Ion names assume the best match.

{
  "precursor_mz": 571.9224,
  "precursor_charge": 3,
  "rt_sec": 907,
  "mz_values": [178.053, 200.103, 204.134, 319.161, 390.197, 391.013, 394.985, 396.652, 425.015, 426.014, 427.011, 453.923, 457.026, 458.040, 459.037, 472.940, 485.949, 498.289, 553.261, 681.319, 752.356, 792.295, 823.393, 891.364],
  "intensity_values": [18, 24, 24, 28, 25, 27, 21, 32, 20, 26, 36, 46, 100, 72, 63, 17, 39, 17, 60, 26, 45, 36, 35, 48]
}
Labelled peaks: y2 +GK (204.134) | y3 +D (319.161) | y4 +A (390.197) | y5 +Y (553.261) | y6 +Q (681.319) | y7 +A (752.356) | y8 +A (823.393) | b7 (792.295) | b7(2+) (396.652) | b8 +V (891.364) | int AQ (200.103)
Best match: ATHYM(ox)GDVAAQYADGK
P(correct): 99%
Theoretical neutral mass: 1712.7464 Da
Error: -0.6 ppm
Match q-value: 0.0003
Neutral mass: 1712.745 Da
Residues the ladder does not order: A1-D7, G15-K16

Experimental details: The sample: material: biological traces on historical clothing; extract: SDS-PAGE single band, trypsin digest. The digestion used trypsin. Spectrometer: Orbitrap Astral.